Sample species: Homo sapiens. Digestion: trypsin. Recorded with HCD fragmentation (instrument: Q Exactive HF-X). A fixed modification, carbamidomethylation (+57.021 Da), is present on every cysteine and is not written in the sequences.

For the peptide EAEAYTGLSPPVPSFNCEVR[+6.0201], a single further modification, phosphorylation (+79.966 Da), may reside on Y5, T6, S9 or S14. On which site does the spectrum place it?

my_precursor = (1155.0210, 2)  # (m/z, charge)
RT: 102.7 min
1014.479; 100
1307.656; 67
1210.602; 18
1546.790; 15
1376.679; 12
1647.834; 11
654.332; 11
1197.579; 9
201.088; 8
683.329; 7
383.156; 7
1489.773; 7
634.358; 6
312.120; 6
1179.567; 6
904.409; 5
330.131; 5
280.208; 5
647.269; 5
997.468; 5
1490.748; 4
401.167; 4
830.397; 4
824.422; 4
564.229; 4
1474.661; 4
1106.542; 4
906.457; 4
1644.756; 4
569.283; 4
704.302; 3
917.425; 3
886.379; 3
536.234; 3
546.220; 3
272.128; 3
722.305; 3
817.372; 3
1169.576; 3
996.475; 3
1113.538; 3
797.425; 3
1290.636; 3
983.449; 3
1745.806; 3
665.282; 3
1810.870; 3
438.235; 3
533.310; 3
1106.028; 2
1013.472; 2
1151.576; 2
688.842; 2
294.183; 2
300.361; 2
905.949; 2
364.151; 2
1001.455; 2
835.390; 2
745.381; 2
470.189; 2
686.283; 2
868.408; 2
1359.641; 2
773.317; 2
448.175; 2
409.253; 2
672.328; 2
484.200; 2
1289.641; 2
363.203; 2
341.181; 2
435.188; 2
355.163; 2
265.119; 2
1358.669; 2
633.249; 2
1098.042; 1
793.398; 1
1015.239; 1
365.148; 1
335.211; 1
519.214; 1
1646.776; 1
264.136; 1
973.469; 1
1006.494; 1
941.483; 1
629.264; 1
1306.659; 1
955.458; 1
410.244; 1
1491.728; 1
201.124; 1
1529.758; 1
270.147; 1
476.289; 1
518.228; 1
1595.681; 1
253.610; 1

It is on S9, making the peptide EAEAYTGLS[+79.9663]PPVPSFNCEVR[+6.0201]. Compatible with b7 at 722.305, y12 at 1474.661 and y14 at 1644.756: S9. Not compatible: T6. What is seen for b5 at 564.229, y12 at 1474.661 and y14 at 1644.756 fits S9 and does not fit Y5. Compatible with y8 at 1014.479, y10 at 1210.602 and y11 at 1307.656: S9. Not compatible: S14.

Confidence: 0.99
Peaks accounted for: y2 280.208 | y3 409.253 | y4 569.283 | y5 683.329 | y6 830.397 | y7 917.425 | y8 1014.479 | y9 1113.538 | y10 1210.602 | y11 1307.656 | y11(2+) 654.332 | y12 1474.661 | y14 1644.756 | y15 1745.806 | b2 201.088 | b3 330.131 | b4 401.167 | b5 564.229 | b6 665.282 | b7 722.305 | b8 835.390 | y8-18 996.475 | y11-18 1289.641 | y11-17 1290.636 | y12-98 1376.679 | y12-98(2+) 688.842 | y13-98 1489.773 | y13-98(2+) 745.381 | y14-98 1546.790 | y15-98 1647.834 | y15-98(2+) 824.422 | y16-98(2+) 905.949 | b3-18 312.120 | b4-18 383.156 | b5-18 546.220 | b6-18 647.269 | b8-18 817.372 | b9-98 904.409 | b10-98 1001.455 | b12-98 1197.579 | a5 536.234 | prec-98(2+) 1106.028 | int(YT) 265.119 | int(AEA) 272.128 | int(PPV) 294.183 | int(EAY) 364.151 | int(AEAY) 435.188 | y16-98(2+) 13C 906.457